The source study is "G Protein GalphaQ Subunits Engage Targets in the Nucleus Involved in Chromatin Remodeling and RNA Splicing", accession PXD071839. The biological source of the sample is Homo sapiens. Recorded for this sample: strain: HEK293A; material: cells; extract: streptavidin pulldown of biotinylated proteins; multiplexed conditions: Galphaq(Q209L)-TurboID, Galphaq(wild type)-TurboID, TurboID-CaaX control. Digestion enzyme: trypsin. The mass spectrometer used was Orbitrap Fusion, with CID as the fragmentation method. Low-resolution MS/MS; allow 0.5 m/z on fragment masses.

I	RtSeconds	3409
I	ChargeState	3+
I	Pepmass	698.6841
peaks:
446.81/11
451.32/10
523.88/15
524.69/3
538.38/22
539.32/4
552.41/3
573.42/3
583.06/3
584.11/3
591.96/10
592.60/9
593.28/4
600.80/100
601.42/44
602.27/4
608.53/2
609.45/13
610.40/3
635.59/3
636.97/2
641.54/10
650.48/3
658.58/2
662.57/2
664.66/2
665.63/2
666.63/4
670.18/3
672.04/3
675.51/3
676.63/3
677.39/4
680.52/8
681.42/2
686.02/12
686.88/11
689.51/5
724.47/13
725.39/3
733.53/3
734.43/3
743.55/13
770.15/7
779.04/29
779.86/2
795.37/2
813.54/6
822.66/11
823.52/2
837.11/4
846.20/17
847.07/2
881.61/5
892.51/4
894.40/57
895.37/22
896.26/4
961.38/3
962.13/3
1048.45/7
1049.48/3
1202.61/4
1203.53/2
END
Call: ATC(+57.02)APQHGAPGPGPADASK(+304.21)
Assignment confidence: 99%
PTMs: carbamidomethylation on C3 and a TMTpro tag on K19
Elemental formula: C82[13C]7H141N25[15N]2O29S
Calculated monoisotopic mass: 2093.0285 Da
Error: +1.0 ppm
Explained intensity: 71%
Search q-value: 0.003
Protein match: Filamin-A (FLNA, P21333)
Taxon: Homo sapiens
Marked peaks: y1+ +K(+304.21) (451.32); y2+ +S (538.38); y3+ +A (609.45); y4+ +D (724.47); y6+ +PA (892.51); y6++ (446.81); y8++ +PG (523.88); y9++ +G (552.41); y10++ +P (600.80); y13++ +HGA (733.53); y15++ +PQ (846.20); y16++ +A (881.61); b9+ (894.40); b11+ +PG (1048.45); b12++ +P (573.42); b13+ +G (1202.61); b14++ +P (650.48); b15++ +A (686.02); b16++ +D (743.55); b17++ +A (779.04); b18++ +S (822.66); y10-H2O++ (591.96); b14-H2O++ or y17+++ (641.54); y2+ iso1 (539.32); y3+ iso1 (610.40); y4+ iso1 (725.39); b9+ iso1 (895.37); b11+ iso1 (1049.48); b13+ iso1 (1203.53)